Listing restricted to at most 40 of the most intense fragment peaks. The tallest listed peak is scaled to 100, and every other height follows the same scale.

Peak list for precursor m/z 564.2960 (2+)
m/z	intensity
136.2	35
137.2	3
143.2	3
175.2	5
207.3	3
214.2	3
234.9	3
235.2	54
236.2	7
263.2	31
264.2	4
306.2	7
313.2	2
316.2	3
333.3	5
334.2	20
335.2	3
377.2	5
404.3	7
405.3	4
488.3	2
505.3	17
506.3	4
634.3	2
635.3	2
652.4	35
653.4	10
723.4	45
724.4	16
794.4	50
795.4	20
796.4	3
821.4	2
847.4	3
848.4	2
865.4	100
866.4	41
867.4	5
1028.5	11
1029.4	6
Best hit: VYAAAFTASAR - 0.99
Theoretical neutral mass: 1126.5771 Da | Precursor error: +0.3 ppm | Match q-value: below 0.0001 | Source protein: Large ribosomal subunit protein uL15 (rplO, Q110C4) | Protein positions: 124-134 | Taxon: Trichodesmium erythraeum
Peak assignments:
| m/z | ion |
|---|---|
| 136.2 | imm Y |
| 175.2 | y1 |
| 235.2 | a2 |
| 263.2 | b2 |
| 306.2 | a3 |
| 333.3 | y3 |
| 334.2 | b3 |
| 377.2 | a4 |
| 404.3 | y4 |
| 405.3 | b4 |
| 488.3 | y5-NH3 |
| 505.3 | y5 |
| 506.3 | y5 isotope |
| 634.3 | y6-H2O |
| 635.3 | y6-NH3 |
| 652.4 | y6 |
| 653.4 | y6 isotope |
| 723.4 | y7 |
| 794.4 | y8 |
| 847.4 | y9-H2O |
| 865.4 | y9 |
| 866.4 | y9 isotope |
| 1028.5 | y10 |
| 1029.4 | y10 isotope |

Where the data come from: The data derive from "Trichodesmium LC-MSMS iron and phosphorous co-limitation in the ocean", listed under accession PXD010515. Source species: Trichodesmium erythraeum IMS101. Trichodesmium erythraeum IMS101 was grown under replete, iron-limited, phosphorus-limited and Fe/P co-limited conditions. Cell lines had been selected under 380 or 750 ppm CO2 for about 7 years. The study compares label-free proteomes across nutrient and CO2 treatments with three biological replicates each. Conditions of this sample: strain: IMS101. Proteolysis: trypsin. Acquisition was done on Orbitrap Fusion. MS2 resolution: low (0.5 m/z tolerance).